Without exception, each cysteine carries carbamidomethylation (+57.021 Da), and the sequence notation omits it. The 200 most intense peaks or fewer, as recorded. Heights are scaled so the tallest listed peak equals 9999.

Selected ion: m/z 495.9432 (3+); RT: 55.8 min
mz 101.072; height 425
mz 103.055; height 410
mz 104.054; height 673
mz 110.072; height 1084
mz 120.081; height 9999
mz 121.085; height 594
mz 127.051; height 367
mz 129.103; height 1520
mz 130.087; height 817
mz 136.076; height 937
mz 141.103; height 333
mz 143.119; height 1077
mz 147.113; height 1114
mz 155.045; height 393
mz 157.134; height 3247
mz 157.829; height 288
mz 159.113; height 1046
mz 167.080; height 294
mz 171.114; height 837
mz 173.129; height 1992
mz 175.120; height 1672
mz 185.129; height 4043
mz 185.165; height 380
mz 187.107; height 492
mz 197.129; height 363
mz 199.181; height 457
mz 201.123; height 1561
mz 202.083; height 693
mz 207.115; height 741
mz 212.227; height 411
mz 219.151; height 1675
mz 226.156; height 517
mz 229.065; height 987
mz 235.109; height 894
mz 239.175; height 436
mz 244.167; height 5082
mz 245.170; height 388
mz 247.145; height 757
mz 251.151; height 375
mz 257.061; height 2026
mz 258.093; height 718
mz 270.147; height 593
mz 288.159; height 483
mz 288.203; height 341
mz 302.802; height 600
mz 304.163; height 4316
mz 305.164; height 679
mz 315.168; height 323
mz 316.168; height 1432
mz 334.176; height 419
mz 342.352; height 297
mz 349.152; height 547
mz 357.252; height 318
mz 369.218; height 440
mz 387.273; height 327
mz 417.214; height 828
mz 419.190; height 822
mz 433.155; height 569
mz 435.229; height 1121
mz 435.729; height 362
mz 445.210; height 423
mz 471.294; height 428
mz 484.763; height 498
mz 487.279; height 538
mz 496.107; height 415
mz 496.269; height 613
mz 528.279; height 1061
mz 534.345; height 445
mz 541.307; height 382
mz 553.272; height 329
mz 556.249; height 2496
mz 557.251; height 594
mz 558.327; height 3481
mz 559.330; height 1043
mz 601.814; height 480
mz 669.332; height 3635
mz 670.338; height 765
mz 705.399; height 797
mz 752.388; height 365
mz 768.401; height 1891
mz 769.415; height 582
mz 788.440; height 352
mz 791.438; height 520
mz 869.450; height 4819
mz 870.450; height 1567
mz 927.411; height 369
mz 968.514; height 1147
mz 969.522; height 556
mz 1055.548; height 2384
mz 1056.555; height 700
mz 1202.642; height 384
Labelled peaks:
- 120.081: Imm-F
- 869.450: y7
- 304.163: y2
- 185.129: b2
- 669.332: y5
- 157.134: a2
- 556.249: y4
- 1055.548: y9
- 173.129: internal-VT-CO
- 768.401: y6
- 219.151: internal-VF-CO
- 175.120: y1
- 870.450: y7 M+1
- 201.123: internal-VT
- 316.168: internal-VFS-H2O
- 968.514: y8
- 435.229: y7^2
- 110.072: Imm-H
- 143.119: internal-AV-CO
- 528.279: y9^2
- 159.113: internal-SV-CO
- 235.109: internal-FS
- 171.114: internal-AV
- 419.190: y3
- 670.338: y5 M+1
- 247.145: internal-VF
- 207.115: internal-FS-CO
- 1056.555: y9 M+1
- 305.164: y2 M+1
- 121.085: Imm-F M+1
- 557.251: y4 M+1
- 969.522: y8 M+1
- 484.763: y8^2
- 187.107: internal-SV
- 601.814: y10^2
- 334.176: internal-VFS
- 251.151: internal-LH
- 435.729: y7^2 M+1
Hits: {"IAVFSVTVLHDER": "99%"}
Mass error: +6.1 ppm
Bond coverage: 11 of 12
Measured neutral mass: 1484.808 Da
Order not fixed by the main ion series: I1-A2

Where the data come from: The study's record names Mus musculus and Rattus norvegicus. Protease for the digest: trypsin. For these spectra the fragmentation method was HCD.